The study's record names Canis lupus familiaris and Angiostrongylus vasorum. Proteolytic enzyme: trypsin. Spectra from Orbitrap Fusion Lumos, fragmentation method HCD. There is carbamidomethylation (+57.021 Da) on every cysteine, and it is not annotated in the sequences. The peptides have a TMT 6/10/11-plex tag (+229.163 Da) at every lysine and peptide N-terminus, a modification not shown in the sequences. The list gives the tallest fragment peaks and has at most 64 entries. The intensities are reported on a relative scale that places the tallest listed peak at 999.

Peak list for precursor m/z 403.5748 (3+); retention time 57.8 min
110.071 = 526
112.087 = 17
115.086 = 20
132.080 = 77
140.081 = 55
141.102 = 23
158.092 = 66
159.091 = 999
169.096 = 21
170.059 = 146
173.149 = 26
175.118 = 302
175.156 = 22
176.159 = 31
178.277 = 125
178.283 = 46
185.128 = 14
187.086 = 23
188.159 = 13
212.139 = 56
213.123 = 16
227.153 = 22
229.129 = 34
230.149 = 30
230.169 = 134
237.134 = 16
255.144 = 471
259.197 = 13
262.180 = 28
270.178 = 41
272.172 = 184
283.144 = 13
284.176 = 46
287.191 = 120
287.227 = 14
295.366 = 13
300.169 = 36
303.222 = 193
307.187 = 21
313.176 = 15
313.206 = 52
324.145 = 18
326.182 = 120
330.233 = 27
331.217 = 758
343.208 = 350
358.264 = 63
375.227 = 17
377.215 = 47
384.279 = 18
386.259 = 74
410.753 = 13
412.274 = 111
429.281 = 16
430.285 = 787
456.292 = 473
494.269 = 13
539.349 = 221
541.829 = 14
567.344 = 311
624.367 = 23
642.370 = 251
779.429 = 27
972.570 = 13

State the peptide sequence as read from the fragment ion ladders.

Given a precursor m/z of 403.5748 and a charge of 3+, the neutral mass equals 1207.703 Da.

y ladder, starting at 19.018 for water plus a proton, read from the C-terminus:
y1 175.118: +156.100 = R
y2 272.172: +97.054 = P
y3 343.208: +71.036 = A
y4 456.292: +113.084 = L/I
y5 642.370: +186.078 = W
y6 779.429: +137.059 = H
Remaining mass between the last y ion and MH+: 429.28 = maybe L/I + S, or T + V, after taking off the terminal +229.16; order not shown

b series, read from the N-terminus, beginning at a proton (1.007):
b1 331.217: +330.210 = T with the terminal +229.16
b2 430.285: +99.068 = V
b3 567.344: +137.059 = H

For the matched peptide, TVHWIAPR, the calculated mass is 1207.703 Da. The ladders do not distinguish L from I.

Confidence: secure
Assigned peaks:
110.071 immonium H
112.087 immonium R-NH3
141.102 int(AP-CO)
158.092 y1-NH3
159.091 immonium W
169.096 int(AP)
175.118 y1
185.128 int(IA)
230.169 intact tag
237.134 int(VH)
255.144 y2-NH3
272.172 y2
284.176 b3^2+
300.169 int(WI)
303.222 a1
313.176 y5-NH3^2+
324.145 int(HW)
326.182 y3-NH3
331.217 b1
343.208 y3
377.215 b4^2+
412.274 b2-H2O
430.285 b2
456.292 y4
539.349 a3
567.344 b3
642.370 y5
779.429 y6